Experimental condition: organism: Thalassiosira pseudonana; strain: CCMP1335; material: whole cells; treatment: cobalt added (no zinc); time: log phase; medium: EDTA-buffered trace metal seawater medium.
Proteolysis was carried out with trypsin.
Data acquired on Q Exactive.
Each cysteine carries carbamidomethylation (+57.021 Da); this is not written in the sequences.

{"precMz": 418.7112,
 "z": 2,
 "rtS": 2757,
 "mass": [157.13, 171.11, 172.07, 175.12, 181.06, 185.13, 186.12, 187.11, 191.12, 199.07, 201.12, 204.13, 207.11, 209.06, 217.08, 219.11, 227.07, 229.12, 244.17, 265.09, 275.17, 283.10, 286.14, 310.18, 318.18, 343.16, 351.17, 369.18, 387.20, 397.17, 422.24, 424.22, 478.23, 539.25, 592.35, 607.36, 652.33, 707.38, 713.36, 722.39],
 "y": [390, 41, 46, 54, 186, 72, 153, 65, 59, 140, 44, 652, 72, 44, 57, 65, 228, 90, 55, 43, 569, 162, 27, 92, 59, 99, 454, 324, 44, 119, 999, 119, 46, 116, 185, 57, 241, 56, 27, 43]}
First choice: EDGIFAGK [confident, 99%]
Precursor mass error: +0.3 ppm; Bond coverage: 5 of 7; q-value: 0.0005; From protein: PDZ domain-containing protein (THAPSDRAFT_21595, B8BWS4); Neutral mass: 835.408 Da; Order not shown by the fragments: G3-I4, G7-K8
Peak assignments: {"y4": 422.24, "y2": 204.13, "y3": 275.17, "b2-H2O": 227.07, "y6": 592.35, "y2-H2O": 186.12, "b4-H2O": 397.17, "y2-NH3": 187.11, "int FA": 219.11, "int FA-CO": 191.12, "int GIF": 318.18, "a2": 217.08, "y7": 707.38, "int GI": 171.11, "int DGI": 286.14}